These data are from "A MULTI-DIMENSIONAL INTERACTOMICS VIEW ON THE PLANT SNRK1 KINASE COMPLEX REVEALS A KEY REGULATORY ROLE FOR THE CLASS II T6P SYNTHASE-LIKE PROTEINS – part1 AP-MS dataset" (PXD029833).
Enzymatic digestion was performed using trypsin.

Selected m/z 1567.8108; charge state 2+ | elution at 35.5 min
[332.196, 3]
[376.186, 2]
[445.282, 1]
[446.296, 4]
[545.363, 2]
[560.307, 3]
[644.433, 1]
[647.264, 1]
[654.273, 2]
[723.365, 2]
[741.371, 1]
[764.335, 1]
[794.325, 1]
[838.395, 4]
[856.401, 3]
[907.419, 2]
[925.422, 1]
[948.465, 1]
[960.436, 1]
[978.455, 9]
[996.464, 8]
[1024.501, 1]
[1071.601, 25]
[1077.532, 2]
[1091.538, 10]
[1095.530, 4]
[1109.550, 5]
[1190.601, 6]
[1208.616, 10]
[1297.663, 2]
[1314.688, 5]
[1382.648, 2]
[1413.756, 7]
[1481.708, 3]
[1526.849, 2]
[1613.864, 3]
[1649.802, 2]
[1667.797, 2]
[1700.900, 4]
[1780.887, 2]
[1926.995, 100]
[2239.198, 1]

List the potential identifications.
AIFLDYDGTLVPESSIVQDPSNEVVSVLK
ID confidence: 0.99

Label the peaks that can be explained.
{"332.20": "b3", "376.19": "internal-FLD", "445.28": "b4", "446.30": "y4", "545.36": "y5", "560.31": "b5", "644.43": "y6", "723.37": "b6", "838.40": "b7", "978.46": "b9-H2O", "996.46": "b9", "1071.60": "y10", "1091.54": "b10-H2O", "1109.55": "b10", "1190.60": "b11-H2O", "1208.62": "b11", "1297.66": "y12-NH3", "1314.69": "y12", "1413.76": "y13", "1526.85": "y14", "1613.86": "y15", "1700.90": "y16", "1927.00": "y18"}

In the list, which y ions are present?
y4, y5, y6, y10, y12, y13, y14, y15, y16 and y18.

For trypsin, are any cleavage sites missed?
It has none.

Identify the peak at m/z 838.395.
The peak at m/z 838.395 is b7: the first 7 residues (AIFLDYD), charge 1+.

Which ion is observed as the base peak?
Identity of m/z 1926.995: y18 - the last 18 residues (PESSIVQDPSNEVVSVLK), charge 1+.